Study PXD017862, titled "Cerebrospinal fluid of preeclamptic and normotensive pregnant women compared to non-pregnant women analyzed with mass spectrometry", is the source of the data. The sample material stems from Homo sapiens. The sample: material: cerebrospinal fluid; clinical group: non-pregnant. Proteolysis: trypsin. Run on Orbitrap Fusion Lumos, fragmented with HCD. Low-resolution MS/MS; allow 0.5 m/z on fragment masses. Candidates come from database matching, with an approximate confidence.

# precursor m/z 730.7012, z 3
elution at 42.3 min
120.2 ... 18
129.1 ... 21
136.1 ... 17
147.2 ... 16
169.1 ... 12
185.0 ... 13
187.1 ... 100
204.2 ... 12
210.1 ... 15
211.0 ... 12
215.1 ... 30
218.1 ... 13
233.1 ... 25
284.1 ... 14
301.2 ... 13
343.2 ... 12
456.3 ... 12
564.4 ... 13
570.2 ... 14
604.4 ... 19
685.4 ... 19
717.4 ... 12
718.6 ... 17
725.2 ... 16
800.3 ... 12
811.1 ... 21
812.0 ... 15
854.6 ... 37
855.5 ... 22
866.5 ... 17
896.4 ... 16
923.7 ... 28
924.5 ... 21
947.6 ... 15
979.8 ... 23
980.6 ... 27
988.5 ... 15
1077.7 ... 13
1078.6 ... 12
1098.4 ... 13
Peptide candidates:
1. TLQIIHVSEADSGNYQCIAK (confidence 99%)
Calculated mass: 2189.0787 Da
Error: +1.4 ppm
Bonds covered: 9 of 19
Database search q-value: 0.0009
Protein's organism: Homo sapiens
Measured neutral mass: 2189.082 Da
Order taken from the database: T1-L2, I5-A10, G13-N14, Y15-I18
Peaks accounted for: y1-18 129.1; Y immonium 136.1; y1 147.2; a2 187.1; b2 215.1; y2 218.1; b3 343.2; b4 456.3; b11(2+) 604.4; y6 725.2; y8 896.4; y18(2+) 988.5; y10 1098.4